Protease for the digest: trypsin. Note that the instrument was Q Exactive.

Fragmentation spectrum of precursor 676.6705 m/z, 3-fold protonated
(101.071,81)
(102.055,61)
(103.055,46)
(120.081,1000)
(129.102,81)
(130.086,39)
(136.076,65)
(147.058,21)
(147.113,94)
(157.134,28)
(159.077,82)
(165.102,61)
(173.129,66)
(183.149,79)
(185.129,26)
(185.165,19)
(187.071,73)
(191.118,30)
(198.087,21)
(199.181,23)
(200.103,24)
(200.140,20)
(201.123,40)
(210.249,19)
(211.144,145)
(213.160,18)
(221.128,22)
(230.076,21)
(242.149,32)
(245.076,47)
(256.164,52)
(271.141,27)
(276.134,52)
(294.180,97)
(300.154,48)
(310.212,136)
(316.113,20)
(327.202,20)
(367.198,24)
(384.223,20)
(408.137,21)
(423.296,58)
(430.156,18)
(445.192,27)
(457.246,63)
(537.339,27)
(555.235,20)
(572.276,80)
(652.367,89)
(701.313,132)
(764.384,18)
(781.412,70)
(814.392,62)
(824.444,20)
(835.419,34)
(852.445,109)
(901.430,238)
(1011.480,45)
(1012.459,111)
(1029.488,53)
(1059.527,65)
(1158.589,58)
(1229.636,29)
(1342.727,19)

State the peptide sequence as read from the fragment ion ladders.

The precursor, m/z 676.6705 with charge state 3+, has neutral mass 2026.990 Da.

For the y series, read from the C-terminus and start from water plus a proton (19.018):
y1 147.113: +128.095 = K
y2 294.180: +147.067 = F
y3 457.246: +163.066 = Y
y4 572.276: +115.030 = D
y5 701.313: +129.037 = E
y6 814.392: +113.079 = L/I
y7 901.430: +87.038 = S
y8 1029.488: +128.058 = Q
From the end of the y ladder to the whole peptide (MH+): 998.51 = residues not identified by this step

The b series is read from the N-terminus and starts from a proton (1.007):
b2 211.144: +210.137 = a gap consistent with L/I + P
b3 310.212: +99.068 = V
b4 423.296: +113.084 = L/I
b5 537.339: +114.043 = N
b6 652.367: +115.028 = D
b7 781.412: +129.045 = E
b8 852.445: +71.033 = A

The complement of y 1029.488 lies 147.07 from b 852.445: F

From these steps alone: [210.137 Da]VLNDEAFQSLEDYFK. Mass does not tell L from I, so L stands for either.

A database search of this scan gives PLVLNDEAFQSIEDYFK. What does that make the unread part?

The gap of 210.137 is PL, calculated 210.137.
Its calculated mass is 2026.989 Da, and the precursor gives 2026.990.

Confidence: 99%
Peaks accounted for:
imm. Q: 101.071
imm. E: 102.055
imm. F: 120.081
y1-H2O: 129.102
y1-NH3: 130.086
imm. Y: 136.076
y1: 147.113
internal SI-CO: 173.129
a2: 183.149
internal LV-CO: 185.165
internal SI: 201.123
b2: 211.144
internal LV: 213.160
internal ND: 230.076
internal DE: 245.076
internal FQ: 276.134
y2: 294.180
b3: 310.212
internal DEA: 316.113
internal VLN: 327.202
internal EDY: 408.137
b4: 423.296
internal NDEA: 430.156
internal SIED: 445.192
y3: 457.246
b5: 537.339
y4: 572.276
b6: 652.367
y5: 701.313
b7-NH3: 764.384
b7: 781.412
y6: 814.392
b8-NH3: 835.419
b8: 852.445
y7: 901.430
y8-H2O: 1011.480
y8-NH3: 1012.459
y8: 1029.488